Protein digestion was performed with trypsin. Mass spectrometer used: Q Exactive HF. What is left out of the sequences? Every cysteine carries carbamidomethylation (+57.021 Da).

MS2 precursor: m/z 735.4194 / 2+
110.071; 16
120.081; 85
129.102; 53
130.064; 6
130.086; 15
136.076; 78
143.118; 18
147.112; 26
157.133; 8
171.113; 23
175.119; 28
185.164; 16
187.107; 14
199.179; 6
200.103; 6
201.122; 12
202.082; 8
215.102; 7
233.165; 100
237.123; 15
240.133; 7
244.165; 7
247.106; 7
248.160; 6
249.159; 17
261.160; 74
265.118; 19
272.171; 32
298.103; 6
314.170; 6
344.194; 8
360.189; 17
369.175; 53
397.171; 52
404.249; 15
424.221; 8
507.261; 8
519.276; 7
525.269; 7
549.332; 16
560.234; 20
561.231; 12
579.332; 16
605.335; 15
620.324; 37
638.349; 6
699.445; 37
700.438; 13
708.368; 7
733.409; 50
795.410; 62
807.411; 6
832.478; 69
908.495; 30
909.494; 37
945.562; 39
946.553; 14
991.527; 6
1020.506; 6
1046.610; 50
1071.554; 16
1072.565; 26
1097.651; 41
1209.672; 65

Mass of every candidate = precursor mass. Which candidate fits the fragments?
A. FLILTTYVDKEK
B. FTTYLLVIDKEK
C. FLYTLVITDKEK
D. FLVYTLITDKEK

Chosen: C (FLYTLVITDKEK).

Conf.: 99%
Identified fragments: y1 at 147.112 | y3 at 404.249 | y4 at 519.276 | y5 at 620.324 | y6 at 733.409 | y7 at 832.478 | y8 at 945.562 | y9 at 1046.610 | y10 at 1209.672 | y10++ at 605.335 | b2 at 261.160 | b3 at 424.221 | b4 at 525.269 | b5 at 638.349 | y1-H2O at 129.102 | y1-NH3 at 130.086 | b4-H2O at 507.261 | a2 at 233.165 | YT-CO internal at 237.123 | YT-H2O internal at 247.106 | YT internal at 265.118 | Imm-F at 120.081 | Imm-Y at 136.076